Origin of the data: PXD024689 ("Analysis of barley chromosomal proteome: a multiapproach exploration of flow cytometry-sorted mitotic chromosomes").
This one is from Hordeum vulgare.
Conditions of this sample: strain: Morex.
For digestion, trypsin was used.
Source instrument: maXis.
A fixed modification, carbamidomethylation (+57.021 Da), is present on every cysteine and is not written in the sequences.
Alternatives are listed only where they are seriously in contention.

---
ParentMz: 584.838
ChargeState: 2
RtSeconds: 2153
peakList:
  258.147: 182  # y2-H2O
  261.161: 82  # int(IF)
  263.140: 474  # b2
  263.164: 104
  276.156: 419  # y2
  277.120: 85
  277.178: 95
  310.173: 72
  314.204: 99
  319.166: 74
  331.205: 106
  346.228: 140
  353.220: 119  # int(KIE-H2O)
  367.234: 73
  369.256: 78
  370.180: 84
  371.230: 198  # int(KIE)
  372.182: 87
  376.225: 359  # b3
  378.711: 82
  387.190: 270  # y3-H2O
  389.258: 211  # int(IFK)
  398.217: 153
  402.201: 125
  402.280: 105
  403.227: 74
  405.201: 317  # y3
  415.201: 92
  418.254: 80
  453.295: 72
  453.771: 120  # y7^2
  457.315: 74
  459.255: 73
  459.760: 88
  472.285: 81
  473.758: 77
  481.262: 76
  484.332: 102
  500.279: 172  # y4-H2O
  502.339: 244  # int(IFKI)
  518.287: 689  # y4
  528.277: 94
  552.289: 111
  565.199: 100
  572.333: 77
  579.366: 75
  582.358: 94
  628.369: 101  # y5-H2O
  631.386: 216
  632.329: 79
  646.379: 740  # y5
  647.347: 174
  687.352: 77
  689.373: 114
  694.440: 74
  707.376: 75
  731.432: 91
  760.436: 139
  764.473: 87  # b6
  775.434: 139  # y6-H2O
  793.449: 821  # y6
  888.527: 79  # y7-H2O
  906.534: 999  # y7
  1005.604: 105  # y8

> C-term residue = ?
The residue is lysine (K).

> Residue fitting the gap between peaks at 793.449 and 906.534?
Measured gap 113.085 versus residue mass 113.084: a match to leucine or isoleucine (L/I).

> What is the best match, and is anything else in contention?
YVIFKIEEK
How sure: firm, 99%

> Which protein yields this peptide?
Predicted protein (LOC123452508, F2E6H5), residues 35 to 43.

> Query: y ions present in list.
y2, y3, y4, y5, y6, y7 and y8.

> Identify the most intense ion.
The peak at m/z 906.534 comes from y7, that is, the last 7 residues (IFKIEEK), charge 1+.

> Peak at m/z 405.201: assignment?
At m/z 405.201: y3, corresponding to the last 3 residues (EEK), charge 1+.